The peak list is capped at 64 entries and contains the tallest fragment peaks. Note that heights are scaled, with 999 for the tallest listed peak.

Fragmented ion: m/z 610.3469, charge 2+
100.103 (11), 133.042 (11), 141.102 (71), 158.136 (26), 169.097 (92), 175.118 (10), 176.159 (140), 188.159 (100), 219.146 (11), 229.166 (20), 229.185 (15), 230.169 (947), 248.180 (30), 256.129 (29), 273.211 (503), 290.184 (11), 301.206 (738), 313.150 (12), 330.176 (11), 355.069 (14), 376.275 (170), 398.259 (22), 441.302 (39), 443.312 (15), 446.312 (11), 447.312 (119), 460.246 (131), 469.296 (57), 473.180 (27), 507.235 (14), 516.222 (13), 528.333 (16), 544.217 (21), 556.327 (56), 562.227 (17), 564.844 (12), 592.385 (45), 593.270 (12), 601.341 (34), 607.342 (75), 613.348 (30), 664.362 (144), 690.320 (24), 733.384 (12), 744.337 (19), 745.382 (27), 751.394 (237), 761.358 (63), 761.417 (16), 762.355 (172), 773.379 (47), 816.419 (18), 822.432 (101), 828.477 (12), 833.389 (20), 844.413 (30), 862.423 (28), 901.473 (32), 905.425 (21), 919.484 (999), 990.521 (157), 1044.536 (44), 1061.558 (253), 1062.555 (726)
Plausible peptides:
1) (tmt)-APASGC(cam)AK(tmt) | near certain, 99%
PTMs: a TMT 6/10/11-plex tag on the N-terminus, carbamidomethylation on C6 and a TMT 6/10/11-plex tag on K8 | Molecular formula: C46[13C]8H92N12[15N]2O15S | Monoisotopic mass: 1218.6796 Da | Mass error: -0.3 ppm | Explained intensity: 70% | Bonds covered: 7 of 7 | From protein: Anaphylatoxin-like domain-containing protein (NEMVEDRAFT_v1g202815, A7RVN3) | Position in protein: 155-162
Peak annotations: 919.48 y(7), 230.17 intact tag, 301.21 b(1), 273.21 a(1), 751.39 y(5), 376.28 y(1), 664.36 y(4), 460.25 y(7)++, 447.31 y(2), 822.43 y(6), 169.10 int(PA), 607.34 y(3), 141.10 int(PA-CO), 469.30 b(3), 556.33 b(4), 773.38 b(6), 441.30 a(3), 601.34 p-H2O++, 901.47 y(7)-H2O, 613.35 b(5), 844.41 b(7), 256.13 int(PAS), 745.38 a(6), 473.18 int(PASGC(cam)), 398.26 b(2), 544.22 int(PASGC(cam)A), 816.42 a(7), 528.33 a(4), 313.15 int(PASG), 733.38 y(5)-H2O, 133.04 immonium C(cam)

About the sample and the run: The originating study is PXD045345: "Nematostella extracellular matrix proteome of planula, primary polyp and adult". Biological source: Nematostella vectensis. Sample conditions: material: decellularized mesoglea (extracellular matrix). The proteins underwent trypsin digestion. The mass spectrometer was Q Exactive.